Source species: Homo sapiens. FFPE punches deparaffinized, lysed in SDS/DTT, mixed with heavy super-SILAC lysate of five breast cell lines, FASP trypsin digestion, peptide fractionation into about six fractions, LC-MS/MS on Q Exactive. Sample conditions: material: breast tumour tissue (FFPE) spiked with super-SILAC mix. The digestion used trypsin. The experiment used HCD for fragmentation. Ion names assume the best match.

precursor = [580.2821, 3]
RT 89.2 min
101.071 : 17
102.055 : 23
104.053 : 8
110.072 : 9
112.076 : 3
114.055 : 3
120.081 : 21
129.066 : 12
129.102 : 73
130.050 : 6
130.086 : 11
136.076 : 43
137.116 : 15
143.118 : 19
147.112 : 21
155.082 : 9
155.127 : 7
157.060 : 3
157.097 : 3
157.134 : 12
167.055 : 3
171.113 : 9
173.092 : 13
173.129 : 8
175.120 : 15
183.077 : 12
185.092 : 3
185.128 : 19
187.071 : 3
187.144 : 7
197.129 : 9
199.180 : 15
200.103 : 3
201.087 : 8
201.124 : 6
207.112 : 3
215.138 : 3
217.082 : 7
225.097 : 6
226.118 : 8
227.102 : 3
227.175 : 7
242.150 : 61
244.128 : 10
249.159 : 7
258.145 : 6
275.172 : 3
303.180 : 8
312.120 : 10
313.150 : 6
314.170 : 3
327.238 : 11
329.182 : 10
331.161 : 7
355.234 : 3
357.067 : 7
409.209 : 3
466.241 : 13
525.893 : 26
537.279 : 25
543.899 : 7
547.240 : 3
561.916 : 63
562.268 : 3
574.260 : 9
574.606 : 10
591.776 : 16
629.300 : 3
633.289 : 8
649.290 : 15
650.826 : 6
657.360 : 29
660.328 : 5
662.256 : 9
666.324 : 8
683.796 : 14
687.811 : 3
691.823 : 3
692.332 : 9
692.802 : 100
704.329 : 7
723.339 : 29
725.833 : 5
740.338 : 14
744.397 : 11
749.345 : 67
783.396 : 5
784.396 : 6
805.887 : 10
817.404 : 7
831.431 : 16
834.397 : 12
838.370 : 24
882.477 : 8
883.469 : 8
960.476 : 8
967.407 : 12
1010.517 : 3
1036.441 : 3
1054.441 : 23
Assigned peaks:
ion	m/z
y12++	692.80
y13++	749.35
b3+	242.15
Y immonium	136.08
y6+	723.34
y4+	537.28
y7+	838.37
E immonium	102.06
y9+	1054.44
internal-GL-CO	143.12
a2+	101.07
y10++	591.78
y11++	649.29
y1+	175.12
internal-LL-CO	199.18
y13-H2O++	740.34
y12-H2O++	683.80
internal-EA-CO	173.09
y3+	466.24
internal-EA-H2O	183.08
y8+	967.41
b2+	129.07
y15++	834.40
a4+	327.24
internal-DK	244.13
y14++	805.89
precursor-NH3+++	574.61
internal-GL	171.11
internal-EA	201.09
y2+	303.18
y5+	666.32
internal-LS-CO	173.13
internal-LL	227.18
internal-SDK	331.16
internal-SE	217.08
internal-SDK-H2O	313.15
internal-LS	201.12
y9-H2O+	1036.44
internal-GE	187.07
b4+	355.23
Interpretation: AGLLSDKSEN[+0.9840]GEAYQR
P(correct): 0.99
Modified residues: deamidation on N10 | Formula: C72H115N21O29 | Calculated monoisotopic mass: 1737.8170 Da | Share of listed intensity explained: 55% | Source protein: Zinc transporter ZIP11 (SLC39A11, Q8N1S5) | Location: 146-161 | Precursor neutral mass: 1737.824 Da | Order not shown by the fragments: none